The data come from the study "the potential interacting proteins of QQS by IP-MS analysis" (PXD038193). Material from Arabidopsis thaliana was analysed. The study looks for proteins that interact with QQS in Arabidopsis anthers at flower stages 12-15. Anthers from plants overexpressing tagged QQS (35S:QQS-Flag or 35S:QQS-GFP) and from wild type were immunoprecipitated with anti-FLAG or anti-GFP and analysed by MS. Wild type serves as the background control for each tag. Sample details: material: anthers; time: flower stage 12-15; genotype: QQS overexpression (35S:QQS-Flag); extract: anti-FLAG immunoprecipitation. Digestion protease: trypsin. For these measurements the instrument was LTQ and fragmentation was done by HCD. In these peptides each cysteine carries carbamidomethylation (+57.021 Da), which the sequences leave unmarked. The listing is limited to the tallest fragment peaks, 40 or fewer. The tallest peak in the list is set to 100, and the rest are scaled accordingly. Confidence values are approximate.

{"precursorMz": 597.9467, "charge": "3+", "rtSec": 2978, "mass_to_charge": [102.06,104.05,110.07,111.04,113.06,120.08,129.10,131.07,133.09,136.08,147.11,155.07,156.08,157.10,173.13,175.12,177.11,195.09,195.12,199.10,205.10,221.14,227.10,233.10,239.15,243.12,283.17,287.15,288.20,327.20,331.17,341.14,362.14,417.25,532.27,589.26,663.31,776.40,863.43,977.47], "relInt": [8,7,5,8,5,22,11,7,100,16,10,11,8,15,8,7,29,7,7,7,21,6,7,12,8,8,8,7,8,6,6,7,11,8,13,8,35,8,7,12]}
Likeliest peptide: TMEINPENSIMDELR
Estimated probability: 0.99
Next best: nothing close
Chemical formula: C73H122N20O28S2
Calculated monoisotopic mass: 1790.8179 Da
Error: +0.2 ppm
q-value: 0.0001
Residues the ladder does not order: T1-M2, I4-N5, P6-E7
Peak assignments: immonium E at 102.06, immonium M at 104.05, y1 at 175.12, a2 at 205.10, b2 at 233.10, y2 at 288.20, internal NPE at 341.14, b3 at 362.14, y3 at 417.25, y4 at 532.27, b5 at 589.26, y5 at 663.31, y6 at 776.40, y7 at 863.43, y8 at 977.47